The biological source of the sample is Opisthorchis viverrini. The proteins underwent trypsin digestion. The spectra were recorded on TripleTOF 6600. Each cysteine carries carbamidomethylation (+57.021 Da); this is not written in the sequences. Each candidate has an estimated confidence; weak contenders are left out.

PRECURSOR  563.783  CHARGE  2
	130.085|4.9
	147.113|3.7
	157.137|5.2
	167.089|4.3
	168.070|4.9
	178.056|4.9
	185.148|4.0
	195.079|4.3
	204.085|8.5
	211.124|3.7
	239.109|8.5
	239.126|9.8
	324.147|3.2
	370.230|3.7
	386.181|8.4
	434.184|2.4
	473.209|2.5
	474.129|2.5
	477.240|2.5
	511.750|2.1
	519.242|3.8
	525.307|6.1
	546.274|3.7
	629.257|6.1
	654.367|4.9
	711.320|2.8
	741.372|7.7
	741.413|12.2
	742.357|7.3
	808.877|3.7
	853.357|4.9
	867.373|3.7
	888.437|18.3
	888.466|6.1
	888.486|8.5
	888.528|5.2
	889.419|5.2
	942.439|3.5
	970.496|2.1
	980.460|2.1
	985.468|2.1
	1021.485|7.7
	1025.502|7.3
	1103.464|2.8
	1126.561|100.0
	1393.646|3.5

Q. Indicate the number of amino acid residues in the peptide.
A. 9 residues long.

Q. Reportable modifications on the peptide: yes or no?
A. Modifications to report: none.

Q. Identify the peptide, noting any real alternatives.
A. THFSEHQIK
Reliability: confident

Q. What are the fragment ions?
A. parent 1126.561 | b2 239.109 | b3 386.181 | y6 741.372 | y8 1025.502 | y4 525.307 | y7 888.466 | y5 654.367 | y1-NH3 130.085 | y1 147.113 | a2 211.124 | b7 867.373 | b4 473.209 | b7^2 434.184 | b8 980.460

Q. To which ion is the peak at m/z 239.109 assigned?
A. The identity of the m/z 239.109 peak is b2: the first 2 residues (TH), charge 1+.

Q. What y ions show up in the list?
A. y1, y4, y5, y6, y7 and y8.

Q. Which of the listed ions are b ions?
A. b2, b3, b4, b7 and b8.

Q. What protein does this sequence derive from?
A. EF-hand domain-containing protein (T265_13704, A0A074ZX00), residues 84 to 92.